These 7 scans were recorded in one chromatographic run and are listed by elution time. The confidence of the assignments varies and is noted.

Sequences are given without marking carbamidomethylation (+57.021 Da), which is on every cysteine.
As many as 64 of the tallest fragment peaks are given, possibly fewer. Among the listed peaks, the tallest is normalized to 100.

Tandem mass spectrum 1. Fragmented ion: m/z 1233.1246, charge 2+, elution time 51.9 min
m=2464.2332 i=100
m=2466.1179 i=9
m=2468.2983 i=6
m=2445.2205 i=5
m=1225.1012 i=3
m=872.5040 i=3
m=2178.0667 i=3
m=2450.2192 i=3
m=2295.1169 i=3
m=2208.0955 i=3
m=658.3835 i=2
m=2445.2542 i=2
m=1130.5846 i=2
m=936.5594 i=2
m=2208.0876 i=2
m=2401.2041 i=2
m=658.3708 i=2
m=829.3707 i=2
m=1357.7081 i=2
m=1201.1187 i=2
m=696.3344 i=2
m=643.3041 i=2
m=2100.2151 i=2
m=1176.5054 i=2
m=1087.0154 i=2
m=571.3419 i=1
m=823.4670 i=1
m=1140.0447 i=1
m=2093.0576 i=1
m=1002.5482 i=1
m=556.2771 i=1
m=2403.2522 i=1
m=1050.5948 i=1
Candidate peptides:
1) VASPQLNIINPAAGMM[Oxidation]VYDTTSR 0.45
2) VASPQLNIINPAAGM[Oxidation]MVYDTTSR 0.40
The doubt is over which residue is modified.
Peak assignments, assuming the first:
m=2464.2332 i=100 "?"
m=2466.1179 i=9 "?"
m=2468.2983 i=6 "?"
m=2445.2205 i=5 "?"
m=1225.1012 i=3 "?"
m=872.5040 i=3 "?"
m=2178.0667 i=3 "?"
m=2450.2192 i=3 "?"
m=2295.1169 i=3 "y21"
m=2208.0955 i=3 "?"
m=658.3835 i=2 "?"
m=2445.2542 i=2 "?"
m=1130.5846 i=2 "?"
m=936.5594 i=2 "b9"
m=2208.0876 i=2 "y20"
m=2401.2041 i=2 "?"
m=658.3708 i=2 "?"
m=829.3707 i=2 "?"
m=1357.7081 i=2 "?"
m=1201.1187 i=2 "p-CH4SO^2"
m=696.3344 i=2 "?"
m=643.3041 i=2 "?"
m=2100.2151 i=2 "?"
m=1176.5054 i=2 "y10"
m=1087.0154 i=2 "?"
m=571.3419 i=1 "?"
m=823.4670 i=1 "b8"
m=1140.0447 i=1 "?"
m=2093.0576 i=1 "?"
m=1002.5482 i=1 "?"
m=556.2771 i=1 "?"
m=2403.2522 i=1 "?"
m=1050.5948 i=1 "b10"

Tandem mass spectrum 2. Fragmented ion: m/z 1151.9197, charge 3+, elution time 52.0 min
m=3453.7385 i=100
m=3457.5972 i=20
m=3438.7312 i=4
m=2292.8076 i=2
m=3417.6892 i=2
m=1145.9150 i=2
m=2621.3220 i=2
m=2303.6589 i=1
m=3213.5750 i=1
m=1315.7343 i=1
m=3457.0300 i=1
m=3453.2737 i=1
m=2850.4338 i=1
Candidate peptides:
1) QLTFNTQSNNQYAAGTLTNAPFAPIALTDKDK 0.60
2) another sequence or form 0.40
Peak assignments:
m=3453.7385 i=100 "p"
m=3457.5972 i=20 "?"
m=3438.7312 i=4 "?"
m=2292.8076 i=2 "?"
m=3417.6892 i=2 "?"
m=1145.9150 i=2 "p-H2O^3"
m=2621.3220 i=2 "y25"
m=2303.6589 i=1 "?"
m=3213.5750 i=1 "?"
m=1315.7343 i=1 "y12"
m=3457.0300 i=1 "?"
m=3453.2737 i=1 "?"
m=2850.4338 i=1 "y27"

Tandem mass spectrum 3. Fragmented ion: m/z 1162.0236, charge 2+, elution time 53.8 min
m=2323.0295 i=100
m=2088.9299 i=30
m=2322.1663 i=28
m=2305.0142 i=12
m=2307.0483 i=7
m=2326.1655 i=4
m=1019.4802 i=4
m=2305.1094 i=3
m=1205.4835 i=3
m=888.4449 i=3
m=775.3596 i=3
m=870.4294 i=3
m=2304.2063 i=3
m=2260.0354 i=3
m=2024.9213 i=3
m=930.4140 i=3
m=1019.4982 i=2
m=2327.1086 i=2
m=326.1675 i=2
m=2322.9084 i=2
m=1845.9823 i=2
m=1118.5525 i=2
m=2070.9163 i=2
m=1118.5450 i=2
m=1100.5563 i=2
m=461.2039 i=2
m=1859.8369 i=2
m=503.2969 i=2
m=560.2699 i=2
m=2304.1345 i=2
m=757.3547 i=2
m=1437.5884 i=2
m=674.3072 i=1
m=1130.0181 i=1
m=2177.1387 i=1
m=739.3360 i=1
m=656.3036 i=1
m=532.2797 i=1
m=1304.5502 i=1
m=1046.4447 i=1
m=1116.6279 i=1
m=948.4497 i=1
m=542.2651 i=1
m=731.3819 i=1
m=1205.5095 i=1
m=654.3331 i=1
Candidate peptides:
1) SFPEVNTLMVCDM[Oxidation]SSDIFSK 0.90
Mods: oxidation on M13 | Elemental formula: C99H155N23O35S3 | Bond coverage: 9 of 19 | From protein: Phosphoserine aminotransferase (serC, A0A3M7LCU4) | Position in protein: 158-177
Peak assignments:
m=2323.0295 i=100 "p"
m=2088.9299 i=30 "y18"
m=2322.1663 i=28 "?"
m=2305.0142 i=12 "?"
m=2307.0483 i=7 "?"
m=2326.1655 i=4 "?"
m=1019.4802 i=4 "b9"
m=2305.1094 i=3 "?"
m=1205.4835 i=3 "y10"
m=888.4449 i=3 "b8"
m=775.3596 i=3 "b7"
m=870.4294 i=3 "b8-H2O"
m=2304.2063 i=3 "?"
m=2260.0354 i=3 "?"
m=2024.9213 i=3 "y18-CH4SO"
m=930.4140 i=3 "y8"
m=1019.4982 i=2 "?"
m=2327.1086 i=2 "?"
m=326.1675 i=2 "int(PEV)"
m=2322.9084 i=2 "?"
m=1845.9823 i=2 "?"
m=1118.5525 i=2 "b10"
m=2070.9163 i=2 "y18-H2O"
m=1118.5450 i=2 "?"
m=1100.5563 i=2 "b10-H2O"
m=461.2039 i=2 "b4"
m=1859.8369 i=2 "?"
m=503.2969 i=2 "?"
m=560.2699 i=2 "b5"
m=2304.1345 i=2 "?"
m=757.3547 i=2 "b7-H2O"
m=1437.5884 i=2 "?"
m=674.3072 i=1 "b6"
m=1130.0181 i=1 "p-CH4SO^2"
m=2177.1387 i=1 "?"
m=739.3360 i=1 "?"
m=656.3036 i=1 "b6-H2O"
m=532.2797 i=1 "?"
m=1304.5502 i=1 "y11"
m=1046.4447 i=1 "?"
m=1116.6279 i=1 "?"
m=948.4497 i=1 "?"
m=542.2651 i=1 "b5-H2O"
m=731.3819 i=1 "?"
m=1205.5095 i=1 "?"
m=654.3331 i=1 "?"

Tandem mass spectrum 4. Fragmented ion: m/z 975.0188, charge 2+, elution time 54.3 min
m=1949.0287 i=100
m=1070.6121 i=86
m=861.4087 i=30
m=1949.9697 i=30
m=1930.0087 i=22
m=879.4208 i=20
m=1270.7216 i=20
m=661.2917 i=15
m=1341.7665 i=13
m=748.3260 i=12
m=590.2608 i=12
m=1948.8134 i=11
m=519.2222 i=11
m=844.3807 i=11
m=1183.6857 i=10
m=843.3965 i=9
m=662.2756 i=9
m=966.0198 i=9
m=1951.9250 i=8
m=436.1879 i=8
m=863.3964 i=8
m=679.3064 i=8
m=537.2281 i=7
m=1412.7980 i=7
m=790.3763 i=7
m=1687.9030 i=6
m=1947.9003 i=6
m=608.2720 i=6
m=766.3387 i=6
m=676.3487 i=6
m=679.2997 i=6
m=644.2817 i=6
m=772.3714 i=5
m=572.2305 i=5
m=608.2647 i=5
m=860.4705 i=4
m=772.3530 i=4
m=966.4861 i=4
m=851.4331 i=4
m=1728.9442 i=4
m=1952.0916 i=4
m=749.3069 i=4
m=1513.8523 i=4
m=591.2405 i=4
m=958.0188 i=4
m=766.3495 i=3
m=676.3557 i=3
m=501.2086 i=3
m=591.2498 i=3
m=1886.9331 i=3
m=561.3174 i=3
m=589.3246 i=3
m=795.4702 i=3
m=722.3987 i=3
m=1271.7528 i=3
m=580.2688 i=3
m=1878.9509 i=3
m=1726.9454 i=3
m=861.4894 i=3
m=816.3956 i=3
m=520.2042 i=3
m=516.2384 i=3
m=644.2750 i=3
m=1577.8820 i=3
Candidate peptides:
1) YGNTTAASIPIALSEAIEK 0.99
Mods: none | Elemental formula: C86H141N21O30 | Bond coverage: 10 of 18 | From protein: Beta-ketoacyl-[acyl-carrier-protein] synthase III (fabH, A0A3M7TEI9) | Position in protein: 295-313
Peak assignments:
m=1949.0287 i=100 "p"
m=1070.6121 i=86 "y10"
m=861.4087 i=30 "b9-H2O"
m=1949.9697 i=30 "?"
m=1930.0087 i=22 "?"
m=879.4208 i=20 "b9"
m=1270.7216 i=20 "y12"
m=661.2917 i=15 "b7-H2O"
m=1341.7665 i=13 "y13"
m=748.3260 i=12 "b8-H2O"
m=590.2608 i=12 "b6-H2O"
m=1948.8134 i=11 "?"
m=519.2222 i=11 "b5-H2O"
m=844.3807 i=11 "?"
m=1183.6857 i=10 "y11"
m=843.3965 i=9 "?"
m=662.2756 i=9 "b7-NH3"
m=966.0198 i=9 "p-H2O^2"
m=1951.9250 i=8 "?"
m=436.1879 i=8 "b4"
m=863.3964 i=8 "?"
m=679.3064 i=8 "b7"
m=537.2281 i=7 "b5"
m=1412.7980 i=7 "y14"
m=790.3763 i=7 "?"
m=1687.9030 i=6 "?"
m=1947.9003 i=6 "?"
m=608.2720 i=6 "?"
m=766.3387 i=6 "b8"
m=676.3487 i=6 "y6"
m=679.2997 i=6 "?"
m=644.2817 i=6 "?"
m=772.3714 i=5 "?"
m=572.2305 i=5 "?"
m=608.2647 i=5 "b6"
m=860.4705 i=4 "y8"
m=772.3530 i=4 "?"
m=966.4861 i=4 "p-NH3^2"
m=851.4331 i=4 "?"
m=1728.9442 i=4 "y17"
m=1952.0916 i=4 "?"
m=749.3069 i=4 "b8-NH3"
m=1513.8523 i=4 "y15"
m=591.2405 i=4 "b6-NH3"
m=958.0188 i=4 "?"
m=766.3495 i=3 "?"
m=676.3557 i=3 "?"
m=501.2086 i=3 "?"
m=591.2498 i=3 "?"
m=1886.9331 i=3 "?"
m=561.3174 i=3 "?"
m=589.3246 i=3 "y5"
m=795.4702 i=3 "?"
m=722.3987 i=3 "?"
m=1271.7528 i=3 "?"
m=580.2688 i=3 "?"
m=1878.9509 i=3 "?"
m=1726.9454 i=3 "?"
m=861.4894 i=3 "?"
m=816.3956 i=3 "?"
m=520.2042 i=3 "b5-NH3"
m=516.2384 i=3 "?"
m=644.2750 i=3 "?"
m=1577.8820 i=3 "?"

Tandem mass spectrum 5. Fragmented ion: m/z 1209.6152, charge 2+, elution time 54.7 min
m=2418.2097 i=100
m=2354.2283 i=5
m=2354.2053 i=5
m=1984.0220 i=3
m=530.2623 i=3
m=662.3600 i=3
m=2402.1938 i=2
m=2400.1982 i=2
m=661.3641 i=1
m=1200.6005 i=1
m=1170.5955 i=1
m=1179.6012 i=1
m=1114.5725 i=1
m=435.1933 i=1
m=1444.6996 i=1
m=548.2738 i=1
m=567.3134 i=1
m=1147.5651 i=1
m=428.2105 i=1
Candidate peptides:
1) TSM[Oxidation]VLLSLNTLQEFEEYKEK 0.60
2) another sequence or form 0.40
Peak assignments:
m=2418.2097 i=100 "p"
m=2354.2283 i=5 "?"
m=2354.2053 i=5 "?"
m=1984.0220 i=3 "y16"
m=530.2623 i=3 "b5-H2O"
m=662.3600 i=3 "?"
m=2402.1938 i=2 "?"
m=2400.1982 i=2 "?"
m=661.3641 i=1 "b6"
m=1200.6005 i=1 "p-H2O^2"
m=1170.5955 i=1 "?"
m=1179.6012 i=1 "?"
m=1114.5725 i=1 "?"
m=435.1933 i=1 "b4"
m=1444.6996 i=1 "?"
m=548.2738 i=1 "b5"
m=567.3134 i=1 "y4"
m=1147.5651 i=1 "?"
m=428.2105 i=1 "?"

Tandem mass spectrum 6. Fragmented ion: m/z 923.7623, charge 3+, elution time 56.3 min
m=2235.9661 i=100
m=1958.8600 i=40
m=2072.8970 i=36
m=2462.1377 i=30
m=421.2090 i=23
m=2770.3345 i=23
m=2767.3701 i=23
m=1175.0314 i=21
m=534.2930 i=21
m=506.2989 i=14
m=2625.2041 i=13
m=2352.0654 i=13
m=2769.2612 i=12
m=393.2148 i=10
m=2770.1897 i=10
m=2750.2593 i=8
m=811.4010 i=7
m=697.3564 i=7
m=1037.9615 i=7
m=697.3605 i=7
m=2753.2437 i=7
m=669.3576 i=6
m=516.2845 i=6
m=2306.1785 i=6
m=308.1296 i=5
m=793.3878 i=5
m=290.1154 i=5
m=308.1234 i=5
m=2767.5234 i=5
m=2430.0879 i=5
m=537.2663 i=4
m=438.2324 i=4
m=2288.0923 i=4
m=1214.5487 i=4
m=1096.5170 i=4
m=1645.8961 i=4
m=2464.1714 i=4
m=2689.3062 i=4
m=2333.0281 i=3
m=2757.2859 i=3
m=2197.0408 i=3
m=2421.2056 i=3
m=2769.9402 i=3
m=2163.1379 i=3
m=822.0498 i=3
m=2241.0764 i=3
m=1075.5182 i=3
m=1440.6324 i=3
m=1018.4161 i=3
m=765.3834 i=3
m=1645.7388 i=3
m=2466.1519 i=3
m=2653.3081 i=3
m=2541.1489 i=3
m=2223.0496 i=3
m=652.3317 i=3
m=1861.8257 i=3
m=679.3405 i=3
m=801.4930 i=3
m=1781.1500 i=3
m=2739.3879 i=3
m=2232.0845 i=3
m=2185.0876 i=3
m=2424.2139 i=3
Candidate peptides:
1) GSYILYNPESFGHLATDFCEYASK 0.90
Mods: only the fixed ones | Elemental formula: C126H177N29O40S | Bond coverage: 8 of 23 | From protein: Uncharacterized protein (D1632_08805, A0A3M7LAD4) | Position in protein: 51-74
Peak assignments:
m=2235.9661 i=100 "y19"
m=1958.8600 i=40 "y17"
m=2072.8970 i=36 "y18"
m=2462.1377 i=30 "y21"
m=421.2090 i=23 "b4"
m=2770.3345 i=23 "?"
m=2767.3701 i=23 "?"
m=1175.0314 i=21 "y20^2"
m=534.2930 i=21 "b5"
m=506.2989 i=14 "a5"
m=2625.2041 i=13 "y22"
m=2352.0654 i=13 "?"
m=2769.2612 i=12 "p"
m=393.2148 i=10 "a4"
m=2770.1897 i=10 "?"
m=2750.2593 i=8 "?"
m=811.4010 i=7 "b7"
m=697.3564 i=7 "b6"
m=1037.9615 i=7 "?"
m=697.3605 i=7 "?"
m=2753.2437 i=7 "?"
m=669.3576 i=6 "a6"
m=516.2845 i=6 "b5-H2O"
m=2306.1785 i=6 "?"
m=308.1296 i=5 "?"
m=793.3878 i=5 "b7-H2O"
m=290.1154 i=5 "b3-H2O"
m=308.1234 i=5 "b3"
m=2767.5234 i=5 "?"
m=2430.0879 i=5 "?"
m=537.2663 i=4 "?"
m=438.2324 i=4 "?"
m=2288.0923 i=4 "?"
m=1214.5487 i=4 "?"
m=1096.5170 i=4 "?"
m=1645.8961 i=4 "?"
m=2464.1714 i=4 "?"
m=2689.3062 i=4 "?"
m=2333.0281 i=3 "?"
m=2757.2859 i=3 "?"
m=2197.0408 i=3 "?"
m=2421.2056 i=3 "?"
m=2769.9402 i=3 "?"
m=2163.1379 i=3 "?"
m=822.0498 i=3 "?"
m=2241.0764 i=3 "?"
m=1075.5182 i=3 "?"
m=1440.6324 i=3 "?"
m=1018.4161 i=3 "?"
m=765.3834 i=3 "?"
m=1645.7388 i=3 "y14"
m=2466.1519 i=3 "?"
m=2653.3081 i=3 "?"
m=2541.1489 i=3 "?"
m=2223.0496 i=3 "?"
m=652.3317 i=3 "?"
m=1861.8257 i=3 "y16"
m=679.3405 i=3 "b6-H2O"
m=801.4930 i=3 "?"
m=1781.1500 i=3 "?"
m=2739.3879 i=3 "?"
m=2232.0845 i=3 "?"
m=2185.0876 i=3 "?"
m=2424.2139 i=3 "?"

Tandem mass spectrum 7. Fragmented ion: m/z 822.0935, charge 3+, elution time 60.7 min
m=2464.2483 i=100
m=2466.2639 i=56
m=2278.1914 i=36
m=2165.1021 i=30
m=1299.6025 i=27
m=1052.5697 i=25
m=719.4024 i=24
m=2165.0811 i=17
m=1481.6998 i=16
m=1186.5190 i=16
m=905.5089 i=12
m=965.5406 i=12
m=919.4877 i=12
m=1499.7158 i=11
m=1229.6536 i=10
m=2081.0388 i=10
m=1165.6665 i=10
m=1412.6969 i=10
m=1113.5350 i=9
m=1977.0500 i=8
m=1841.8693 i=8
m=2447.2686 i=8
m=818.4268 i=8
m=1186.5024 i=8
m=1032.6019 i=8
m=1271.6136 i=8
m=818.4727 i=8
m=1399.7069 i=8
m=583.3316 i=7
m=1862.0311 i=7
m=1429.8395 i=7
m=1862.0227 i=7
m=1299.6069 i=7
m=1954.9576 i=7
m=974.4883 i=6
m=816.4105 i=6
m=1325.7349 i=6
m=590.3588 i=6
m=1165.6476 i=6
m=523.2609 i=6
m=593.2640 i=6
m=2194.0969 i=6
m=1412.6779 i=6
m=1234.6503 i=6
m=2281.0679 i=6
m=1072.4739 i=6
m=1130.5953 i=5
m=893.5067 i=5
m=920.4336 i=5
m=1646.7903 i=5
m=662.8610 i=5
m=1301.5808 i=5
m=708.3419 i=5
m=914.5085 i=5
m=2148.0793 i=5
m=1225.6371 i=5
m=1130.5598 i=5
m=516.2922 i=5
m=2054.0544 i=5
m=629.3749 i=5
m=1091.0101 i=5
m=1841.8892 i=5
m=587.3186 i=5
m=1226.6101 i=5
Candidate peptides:
1) ADLGMDSRPENIISFVESSLKR 0.99
Mods: none | Elemental formula: C105H174N30O36S | Bond coverage: 12 of 21 | From protein: Aldo/keto reductase (D1632_08255, A0A3M7LDN6) | Position in protein: 90-111
Peak assignments:
m=2464.2483 i=100 "p"
m=2466.2639 i=56 "?"
m=2278.1914 i=36 "y20"
m=2165.1021 i=30 "y19"
m=1299.6025 i=27 "b12"
m=1052.5697 i=25 "y9"
m=719.4024 i=24 "y6"
m=2165.0811 i=17 "?"
m=1481.6998 i=16 "b14-H2O"
m=1186.5190 i=16 "b11"
m=905.5089 i=12 "?"
m=965.5406 i=12 "y8"
m=919.4877 i=12 "?"
m=1499.7158 i=11 "b14"
m=1229.6536 i=10 "?"
m=2081.0388 i=10 "?"
m=1165.6665 i=10 "y10"
m=1412.6969 i=10 "?"
m=1113.5350 i=9 "?"
m=1977.0500 i=8 "y17"
m=1841.8693 i=8 "?"
m=2447.2686 i=8 "?"
m=818.4268 i=8 "?"
m=1186.5024 i=8 "?"
m=1032.6019 i=8 "?"
m=1271.6136 i=8 "?"
m=818.4727 i=8 "y7"
m=1399.7069 i=8 "?"
m=583.3316 i=7 "y10^2"
m=1862.0311 i=7 "?"
m=1429.8395 i=7 "?"
m=1862.0227 i=7 "y16"
m=1299.6069 i=7 "?"
m=1954.9576 i=7 "?"
m=974.4883 i=6 "?"
m=816.4105 i=6 "p-NH3^3"
m=1325.7349 i=6 "?"
m=590.3588 i=6 "y5"
m=1165.6476 i=6 "?"
m=523.2609 i=6 "?"
m=593.2640 i=6 "?"
m=2194.0969 i=6 "?"
m=1412.6779 i=6 "b13"
m=1234.6503 i=6 "?"
m=2281.0679 i=6 "?"
m=1072.4739 i=6 "b10"
m=1130.5953 i=5 "y20-H2O^2"
m=893.5067 i=5 "?"
m=920.4336 i=5 "?"
m=1646.7903 i=5 "b15"
m=662.8610 i=5 "?"
m=1301.5808 i=5 "?"
m=708.3419 i=5 "?"
m=914.5085 i=5 "?"
m=2148.0793 i=5 "y19-NH3"
m=1225.6371 i=5 "?"
m=1130.5598 i=5 "?"
m=516.2922 i=5 "?"
m=2054.0544 i=5 "?"
m=629.3749 i=5 "?"
m=1091.0101 i=5 "?"
m=1841.8892 i=5 "?"
m=587.3186 i=5 "?"
m=1226.6101 i=5 "?"
Likely also present: IPNIIAAAEITNADAIHPGYGFLSENANFSR/4 at m/z 822.42, with y4 = 523.26, y6 = 708.34, b9 = 893.51, y21 = 2281.07

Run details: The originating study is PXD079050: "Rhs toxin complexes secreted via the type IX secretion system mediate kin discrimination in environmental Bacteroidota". The sample was obtained from Chryseobacterium nematophagum. Recorded for this sample: material: culture supernatant (secreted proteins); time: overnight culture; extract: TCA precipitation. Protease for the digest: trypsin. Measured on timsTOF HT.